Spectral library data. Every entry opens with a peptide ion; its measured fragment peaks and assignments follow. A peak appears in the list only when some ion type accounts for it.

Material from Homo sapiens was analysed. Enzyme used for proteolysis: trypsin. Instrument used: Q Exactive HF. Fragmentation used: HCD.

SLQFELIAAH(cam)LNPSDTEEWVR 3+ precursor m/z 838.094
173.1286|88 [a2], 175.1188|28 [y1], 201.1232|43 [b2],
248.1396|13 [int(QF-CO)], 276.1340|14 [int(QF)], 277.1175|16 [int(FE)],
329.1813|34 [b3], 337.1592|16 [int(AAH(cam))], 450.2461|15 [int(IAAH(cam))],
460.2673|14 [y3], 589.3083|16 [y4], 770.3624|34 [y12++],
805.8825|15 [y13++], 819.3992|46 [y6], 841.3997|26 [y14++],
954.4848|27 [y16++], 1019.0100|24 [y17++], 1092.5453|35 [y18++],
1093.0398|53 [y18++ M+1], 1118.5109|100 [y9], 1232.5552|66 [y10],
1345.6362|42 [y11], 1539.7124|31 [y12]
Certainty: 90%